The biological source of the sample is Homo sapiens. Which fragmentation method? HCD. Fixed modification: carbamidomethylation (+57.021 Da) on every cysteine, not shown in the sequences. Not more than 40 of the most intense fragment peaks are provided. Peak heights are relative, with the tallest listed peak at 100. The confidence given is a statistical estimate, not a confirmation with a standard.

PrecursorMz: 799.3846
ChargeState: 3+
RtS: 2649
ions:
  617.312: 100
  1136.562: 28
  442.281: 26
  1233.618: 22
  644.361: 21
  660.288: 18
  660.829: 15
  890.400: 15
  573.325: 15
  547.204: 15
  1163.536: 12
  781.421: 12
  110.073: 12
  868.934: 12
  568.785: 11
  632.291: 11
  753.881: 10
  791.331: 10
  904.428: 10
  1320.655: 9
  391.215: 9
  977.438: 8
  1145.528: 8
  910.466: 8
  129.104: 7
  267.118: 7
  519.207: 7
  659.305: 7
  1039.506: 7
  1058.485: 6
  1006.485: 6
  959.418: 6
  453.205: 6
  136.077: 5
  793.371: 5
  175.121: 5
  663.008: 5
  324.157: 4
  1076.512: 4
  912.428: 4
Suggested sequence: YMN[Deamidated]HIMVSVSPPEEHAMPIGR
Assignment confidence: 99%
Monoisotopic mass: 2395.1123 Da; Matched intensity: 91%
Fragment matches: 110.073 -> immonium H, 136.077 -> immonium Y, 175.121 -> y1, 267.118 -> a2, 324.157 -> int PPE, 391.215 -> y7^2+, 442.281 -> y4, 453.205 -> int PPEE, 519.207 -> a4, 547.204 -> b4, 568.785 -> y10^2+, 573.325 -> y5, 617.312 -> y11^2+, 632.291 -> a5, 644.361 -> y6, 660.288 -> b5, 660.829 -> y12^2+, 663.008 -> y18^3+, 753.881 -> y14^2+, 781.421 -> y7, 791.331 -> b6, 868.934 -> y16^2+, 890.400 -> b7, 910.466 -> y8, 959.418 -> b8-H2O, 977.438 -> b8, 1039.506 -> y9, 1058.485 -> b9-H2O, 1136.562 -> y10, 1145.528 -> b10-H2O, 1163.536 -> b10, 1233.618 -> y11, 1320.655 -> y12